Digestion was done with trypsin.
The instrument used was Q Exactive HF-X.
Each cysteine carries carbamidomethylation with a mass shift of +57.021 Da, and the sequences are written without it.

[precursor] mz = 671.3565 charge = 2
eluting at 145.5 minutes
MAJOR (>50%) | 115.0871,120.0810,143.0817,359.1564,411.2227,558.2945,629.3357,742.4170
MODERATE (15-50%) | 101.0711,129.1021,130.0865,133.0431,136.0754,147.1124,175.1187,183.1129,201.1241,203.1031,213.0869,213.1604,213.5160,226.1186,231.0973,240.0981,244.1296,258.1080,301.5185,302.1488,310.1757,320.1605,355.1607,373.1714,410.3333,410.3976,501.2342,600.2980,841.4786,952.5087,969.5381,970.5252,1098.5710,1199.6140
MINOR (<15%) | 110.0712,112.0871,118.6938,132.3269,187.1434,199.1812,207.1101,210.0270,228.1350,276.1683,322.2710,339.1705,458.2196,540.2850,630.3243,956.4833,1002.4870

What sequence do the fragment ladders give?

Precursor m/z 671.3565 at 2+ works out to 1340.698 Da neutral mass.

Here is the y series, read from the C-terminus and starting from water plus a proton (19.018):
y1 147.1124: +128.0946 = K
y2 310.1757: +163.0633 = Y
y3 411.2227: +101.0470 = T
y4 558.2945: +147.0718 = F
y5 629.3357: +71.0412 = A
y6 742.4170: +113.0813 = L/I
y7 841.4786: +99.0616 = V
y8 969.5381: +128.0595 = Q
y9 1098.5710: +129.0329 = E
y10 1199.6140: +101.0430 = T
Mass difference, last y ion to MH+: 142.09 = a mass that would fit A + A

b ions in order from the N-terminus, measured from a proton (1.007):
b 143.0817: +142.0744 = a mass that would fit A + A
b 244.1296: +101.0479 = T
b 373.1714: +129.0418 = E
b 501.2342: +128.0628 = Q
b 600.2980: +99.0638 = V

Sequence with mass gaps: <142.0744>TEQVLAFTYK. Mass does not tell L from I, so L stands for either.

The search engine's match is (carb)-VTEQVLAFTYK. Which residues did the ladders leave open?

142.0744 = (carb)-V (calculated 142.074)
Peptide mass: 1340.698 Da (calculated).

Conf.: 90%
Peaks accounted for:
101.0711	imm(Q)
115.0871	a1
120.0810	imm(F)
129.1021	y1-H2O
130.0865	y1-NH3
136.0754	imm(Y)
143.0817	b1
147.1124	y1
203.1031	int. TE-CO
213.0869	int. TE-H2O
213.1604	int. VL
226.1186	b2-H2O
228.1350	int. QV
231.0973	int. TE
240.0981	int. EQ-H2O
244.1296	b2
258.1080	int. EQ
302.1488	int. AFT-H2O
310.1757	y2
320.1605	int. AFT
355.1607	b3-H2O
359.1564	int. TEQ
373.1714	b3
411.2227	y3
501.2342	b4
540.2850	y4-H2O
558.2945	y4
600.2980	b5
629.3357	y5
742.4170	y6
841.4786	y7
952.5087	y8-NH3
969.5381	y8
1098.5710	y9
1199.6140	y10